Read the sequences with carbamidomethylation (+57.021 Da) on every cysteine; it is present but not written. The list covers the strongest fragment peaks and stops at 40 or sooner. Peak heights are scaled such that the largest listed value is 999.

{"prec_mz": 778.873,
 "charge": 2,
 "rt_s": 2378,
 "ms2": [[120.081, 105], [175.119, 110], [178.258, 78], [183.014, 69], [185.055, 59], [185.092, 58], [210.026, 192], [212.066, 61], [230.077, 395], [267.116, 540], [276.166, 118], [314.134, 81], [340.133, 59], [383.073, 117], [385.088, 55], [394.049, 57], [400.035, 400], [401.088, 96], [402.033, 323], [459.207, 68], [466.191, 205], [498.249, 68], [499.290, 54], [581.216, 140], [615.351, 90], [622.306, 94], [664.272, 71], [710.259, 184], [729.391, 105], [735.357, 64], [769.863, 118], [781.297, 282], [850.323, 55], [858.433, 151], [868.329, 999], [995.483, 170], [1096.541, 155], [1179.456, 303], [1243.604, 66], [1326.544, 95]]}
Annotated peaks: y1 +R (175.12), y2 +T (276.17), y5 +PLE (615.35), y6 +N (729.39), y7 +E (858.43), y8 +H (995.48), y8++ (498.25), y9 +T (1096.54), y10 +F (1243.60), y10++ (622.31), y12++ +PE (735.36), b2 +SP (185.09), b3 +E (314.13), precursor-H2O++ (769.86), immonium F (120.08)
Proposed sequence: SPEFTHENPLETR
Confidence: 0.99
Modifications: none; Theoretical neutral mass: 1555.7267 Da; Share of listed intensity explained: 24%; Backbone bonds with an ion: 10 of 12; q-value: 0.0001; Protein: Sodium/potassium-transporting ATPase subunit alpha-2 (Atp1a2, Q6PIE5); Protein positions: 226-238; Taxon: Mus musculus; Observed mass: 1555.731 Da; Residues the ladder does not order: P9-E11

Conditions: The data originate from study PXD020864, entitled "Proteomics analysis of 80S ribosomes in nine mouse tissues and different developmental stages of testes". The sample derives from Mus musculus. Proteolysis was carried out with trypsin. Mass spectrometer Orbitrap Fusion Lumos, fragmentation HCD.